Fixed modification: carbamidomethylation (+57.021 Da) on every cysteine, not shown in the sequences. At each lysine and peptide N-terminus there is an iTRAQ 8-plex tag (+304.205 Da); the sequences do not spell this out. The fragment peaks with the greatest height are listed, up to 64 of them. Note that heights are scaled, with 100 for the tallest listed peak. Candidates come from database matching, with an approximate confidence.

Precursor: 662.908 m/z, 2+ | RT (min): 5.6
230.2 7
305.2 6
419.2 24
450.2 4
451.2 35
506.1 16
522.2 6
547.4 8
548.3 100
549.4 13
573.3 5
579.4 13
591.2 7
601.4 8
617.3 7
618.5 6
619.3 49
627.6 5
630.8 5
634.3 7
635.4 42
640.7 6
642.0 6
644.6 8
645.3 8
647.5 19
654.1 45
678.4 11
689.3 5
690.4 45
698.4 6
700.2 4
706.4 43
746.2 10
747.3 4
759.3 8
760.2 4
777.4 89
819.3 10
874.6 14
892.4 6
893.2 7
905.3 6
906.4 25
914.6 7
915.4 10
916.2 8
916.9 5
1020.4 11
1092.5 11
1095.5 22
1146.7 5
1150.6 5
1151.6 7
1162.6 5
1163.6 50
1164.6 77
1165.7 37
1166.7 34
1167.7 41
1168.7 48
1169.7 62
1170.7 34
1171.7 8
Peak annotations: 451.2: y1 +K, 548.3: y2 +P, 635.4: y3 +S, 706.4: y4 +A, 819.3: y5 +L, 906.4: y6 +S, 419.2: b1 +N, 506.1: b2 +S, 619.3: b3 +L, 690.4: b4 +A, 777.4: b5 +S, 874.6: b6 +P, 617.3: y3-H2O, 689.3: y4-NH3, 601.4: b3-H2O, 759.3: b5-H2O, 654.1: p-H2O^2, 549.4: y2 isotope
Sequences that fit: {"NSLASPK": "confident, 99%"}
Mods: only the fixed ones; Chemical formula: C44[13C]14H101N15[15N]2O17; Theoretical neutral mass: 1323.7972 Da; Matched intensity: 46%; Bond coverage: 6 of 6; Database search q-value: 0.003; Neutral mass: 1323.801 Da; Stretches of unproven order: none

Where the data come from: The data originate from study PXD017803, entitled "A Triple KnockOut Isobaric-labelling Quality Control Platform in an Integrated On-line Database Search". The sample derives from Saccharomyces cerevisiae. Yeast digests labelled with TMTpro following the SL-TMT protocol; analysed on Orbitrap Fusion/Fusion Lumos by real-time search SPS-MS3 or high-resolution MS2. The digestion used trypsin. Peptides were fragmented with CID. Fragment m/z values are accurate only to about 0.5.